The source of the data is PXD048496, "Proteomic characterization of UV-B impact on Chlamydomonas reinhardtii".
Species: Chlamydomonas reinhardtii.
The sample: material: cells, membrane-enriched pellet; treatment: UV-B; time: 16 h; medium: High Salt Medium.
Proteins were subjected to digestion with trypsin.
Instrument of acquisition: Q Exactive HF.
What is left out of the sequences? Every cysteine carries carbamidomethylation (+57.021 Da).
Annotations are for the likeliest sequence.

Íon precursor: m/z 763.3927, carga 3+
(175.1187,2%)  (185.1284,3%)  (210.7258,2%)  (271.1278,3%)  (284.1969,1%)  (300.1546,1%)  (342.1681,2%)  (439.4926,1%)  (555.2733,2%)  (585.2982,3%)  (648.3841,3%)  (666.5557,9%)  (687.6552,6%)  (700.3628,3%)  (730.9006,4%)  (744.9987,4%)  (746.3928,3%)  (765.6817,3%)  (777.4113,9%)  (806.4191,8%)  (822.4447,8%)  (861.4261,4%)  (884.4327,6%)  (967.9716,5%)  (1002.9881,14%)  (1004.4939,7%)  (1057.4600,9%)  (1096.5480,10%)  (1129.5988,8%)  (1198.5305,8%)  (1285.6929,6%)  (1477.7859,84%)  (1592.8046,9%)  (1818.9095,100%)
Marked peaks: y1 +R (175.1187), y16 (1477.7859), y17 +D (1592.8046), y18²⁺ +E (861.4261), y19 +P (1818.9095), y21²⁺ +AD (1002.9881), b2 +IA (185.1284), b3 +V (284.1969)
Peptide: IAVADPEDPAGRPLPGGGASGLDR (prob. 0.90)
PTMs: none
Formula: C97H158N30O34
Monoisotopic mass: 2287.1557 Da
Precursor error: +0.3 ppm
Intensity explained: 62%
Bonds covered: 7 of 23
Source protein: Uncharacterized protein (CHLRE_08g378750v5, A0A2K3DHV6)
Protein positions: 183-206
Organism: Chlamydomonas reinhardtii
Measured neutral mass: 2287.156 Da
Order not shown by the fragments: I1-A2, A4-D5, P9-D23